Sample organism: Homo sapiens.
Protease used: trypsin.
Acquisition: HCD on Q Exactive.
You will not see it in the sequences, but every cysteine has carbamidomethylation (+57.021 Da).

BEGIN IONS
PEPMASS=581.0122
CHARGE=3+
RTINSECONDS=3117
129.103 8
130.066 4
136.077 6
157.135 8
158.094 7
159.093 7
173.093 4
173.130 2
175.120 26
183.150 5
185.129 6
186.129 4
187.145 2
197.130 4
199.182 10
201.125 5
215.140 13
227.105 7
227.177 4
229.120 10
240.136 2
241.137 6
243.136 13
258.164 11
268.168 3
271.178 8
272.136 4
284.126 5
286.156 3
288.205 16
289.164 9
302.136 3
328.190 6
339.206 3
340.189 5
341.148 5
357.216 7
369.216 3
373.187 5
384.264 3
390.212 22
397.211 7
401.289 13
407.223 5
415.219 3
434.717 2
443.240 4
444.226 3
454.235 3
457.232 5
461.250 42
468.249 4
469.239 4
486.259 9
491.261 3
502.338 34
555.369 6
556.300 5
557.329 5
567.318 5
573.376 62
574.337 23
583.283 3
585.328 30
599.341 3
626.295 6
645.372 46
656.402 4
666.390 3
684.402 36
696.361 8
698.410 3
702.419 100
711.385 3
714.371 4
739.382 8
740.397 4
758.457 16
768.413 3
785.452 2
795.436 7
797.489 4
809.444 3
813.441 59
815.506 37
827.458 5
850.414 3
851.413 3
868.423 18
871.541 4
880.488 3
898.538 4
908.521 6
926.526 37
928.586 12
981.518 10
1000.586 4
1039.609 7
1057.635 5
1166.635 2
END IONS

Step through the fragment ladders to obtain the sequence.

Given a precursor m/z of 581.0122 and a charge of 3+, the neutral mass equals 1740.015 Da.

Series: y; read from: C-terminus; start: water plus a proton (19.018):
y1 175.120: +156.102 = R
y2 288.205: +113.085 = L/I
y3 401.289: +113.084 = L/I
y4 502.338: +101.049 = T
y5 573.376: +71.038 = A
y6 702.419: +129.043 = perhaps E
y7 815.506: +113.087 = L/I
y8 928.586: +113.080 = L/I
y9 1057.635: +129.049 = E
From the last y ion up to MH+: 683.39 = a gap, not read here

Reading from the N-terminal end, the b series starts at a proton (1.007):
b ion 357.216: +356.209 = a gap, not read here
b ion 486.259: +129.043 = E
b ion 585.328: +99.069 = V
b ion 684.402: +99.074 = V
b ion 813.441: +129.039 = E
b ion 926.526: +113.085 = L/I
b ion 1039.609: +113.083 = L/I

Combined: <356.209>EVVELL<129.043>ATLLR. These steps give only the mass of each gap. L stands for leucine or isoleucine, which have the same mass.

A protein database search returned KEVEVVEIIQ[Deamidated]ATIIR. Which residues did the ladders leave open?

- KEV: calculated 356.206, observed 356.209
- Q[Deamidated]: calculated 129.043, observed 129.043
The whole peptide comes to 1740.003 Da, against 1740.015 measured.

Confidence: very strong
Peak identities: 175.120 (y1), 288.205 (y2), 401.289 (y3), 502.338 (y4), 573.376 (y5), 702.419 (y6), 815.506 (y7), 928.586 (y8), 1057.635 (y9), 357.216 (b3), 486.259 (b4), 585.328 (b5), 684.402 (b6), 813.441 (b7), 407.223 (b7^2+), 926.526 (b8), 1039.609 (b9), 158.094 (y1-NH3), 271.178 (y2-NH3), 384.264 (y3-NH3), 555.369 (y5-H2O), 797.489 (y7-H2O), 240.136 (b2-H2O), 339.206 (b3-H2O), 340.189 (b3-NH3), 468.249 (b4-H2O), 567.318 (b5-H2O), 666.390 (b6-H2O), 795.436 (b7-H2O), 908.521 (b8-H2O), 656.402 (a6), 173.093 (internal-AT), 187.145 (internal-TI-CO), 197.130 (internal-TI-H2O), 199.182 (internal-II-CO), 201.125 (internal-EV-CO), 215.140 (internal-TI), 227.177 (internal-II), 229.120 (internal-EV), 243.136 (internal-EI), 284.126 (internal-Q[Deamidated]AT-H2O), 302.136 (internal-Q[Deamidated]AT), 328.190 (internal-VEV), 415.219 (internal-IQ[Deamidated]AT), 457.232 (internal-EVEV)